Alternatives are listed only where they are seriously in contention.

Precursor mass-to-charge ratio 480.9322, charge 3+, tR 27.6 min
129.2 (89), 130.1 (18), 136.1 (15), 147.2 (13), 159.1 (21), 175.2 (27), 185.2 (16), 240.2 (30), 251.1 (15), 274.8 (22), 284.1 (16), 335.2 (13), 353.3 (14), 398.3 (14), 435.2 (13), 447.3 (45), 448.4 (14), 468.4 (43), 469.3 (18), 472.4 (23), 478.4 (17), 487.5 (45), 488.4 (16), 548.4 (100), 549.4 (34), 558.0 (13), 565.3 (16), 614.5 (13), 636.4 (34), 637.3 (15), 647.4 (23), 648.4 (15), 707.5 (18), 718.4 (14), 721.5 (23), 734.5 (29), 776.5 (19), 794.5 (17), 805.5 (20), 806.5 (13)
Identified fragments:
548.4,y5
487.5,y10 2+
447.3,y4
468.4,b4
549.4,y5 iso1
636.4,b6
240.2,b2
734.5,y7
175.2,y1
647.4,y6
805.5,y8
776.5,b8-H2O
469.3,b4 iso1
707.5,b7
794.5,b8
565.3,b5
637.3,b6 iso1
448.4,y4 iso1
353.3,b3
335.2,b3-H2O
806.5,y8 iso1
Likeliest peptide: [Gln->pyro-Glu]-QKLDPAASVTGSKR
How sure: 0.99
Modified residues: cyclisation to pyroglutamate on the N-terminus
Molecular formula: C61H105N19O21
Calculated monoisotopic mass: 1439.7732 Da
Bond coverage: 10 of 13
From protein: Proliferation marker protein Ki-67 (MKI67, P46013)
Organism: Homo sapiens
Measured neutral mass: 1439.775 Da

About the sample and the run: In terms of species, the sample is from Homo sapiens. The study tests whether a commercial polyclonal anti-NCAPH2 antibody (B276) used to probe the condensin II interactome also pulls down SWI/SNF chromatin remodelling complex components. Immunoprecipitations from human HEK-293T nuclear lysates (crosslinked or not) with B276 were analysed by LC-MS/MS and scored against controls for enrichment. Sample details: extract: on-bead tryptic digest of immunoprecipitate; method: Orbitrap Fusion. The proteins underwent trypsin digestion. The technique used to fragment the peptides was HCD. The fragment scans are low resolution (about ±0.5 m/z).